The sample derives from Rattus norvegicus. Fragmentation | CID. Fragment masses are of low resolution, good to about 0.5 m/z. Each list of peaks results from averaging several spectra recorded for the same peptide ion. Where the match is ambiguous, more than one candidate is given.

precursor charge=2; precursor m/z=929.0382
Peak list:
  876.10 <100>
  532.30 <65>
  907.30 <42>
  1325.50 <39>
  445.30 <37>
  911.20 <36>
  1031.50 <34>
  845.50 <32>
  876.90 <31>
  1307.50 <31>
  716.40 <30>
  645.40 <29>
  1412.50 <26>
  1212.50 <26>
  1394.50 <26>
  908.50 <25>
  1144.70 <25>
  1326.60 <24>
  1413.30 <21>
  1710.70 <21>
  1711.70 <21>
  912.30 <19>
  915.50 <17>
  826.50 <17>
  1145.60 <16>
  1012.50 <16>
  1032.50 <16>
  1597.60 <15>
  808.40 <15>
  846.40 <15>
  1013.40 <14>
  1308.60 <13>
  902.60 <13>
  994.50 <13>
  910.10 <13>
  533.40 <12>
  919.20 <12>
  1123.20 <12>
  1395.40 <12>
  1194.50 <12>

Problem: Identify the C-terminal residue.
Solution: That is lysine (K).

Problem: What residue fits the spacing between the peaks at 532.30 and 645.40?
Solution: The separation is 113.10, consistent with leucine or isoleucine (L/I) at residue mass 113.08.

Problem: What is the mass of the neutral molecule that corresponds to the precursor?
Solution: 1856.062 Da = 2 × (m/z − 1.00728).

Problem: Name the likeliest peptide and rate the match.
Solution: AIGSLASLLVSEALSNALK (confidence 99%)

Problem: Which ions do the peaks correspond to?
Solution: 445.30 y4, 532.30 y5 +S, 645.40 y6 +L, 716.40 y7 +A, 845.50 y8 +E, 1031.50 y10 +VS, 1144.70 y11 +L, 826.50 b9, 1012.50 b11 +VS, 1212.50 b13 +EA, 1325.50 b14 +L, 1710.70 b18, 915.50 y9-NH3, 994.50 b11-H2O, 1194.50 b13-H2O, 808.40 b9-H2O or y16(2+), 533.40 y5 M+1, 846.40 y8 M+1, 1032.50 y10 M+1, 1145.60 y11 M+1, 1326.60 b14 M+1, 1711.70 b18 M+1

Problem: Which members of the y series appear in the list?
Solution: y4, y5, y6, y7, y8, y10 and y11.

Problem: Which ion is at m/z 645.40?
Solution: m/z 645.40 is y6: the last 6 residues (LSNALK), charge 1+.

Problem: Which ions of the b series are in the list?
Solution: b9, b11, b13, b14 and b18.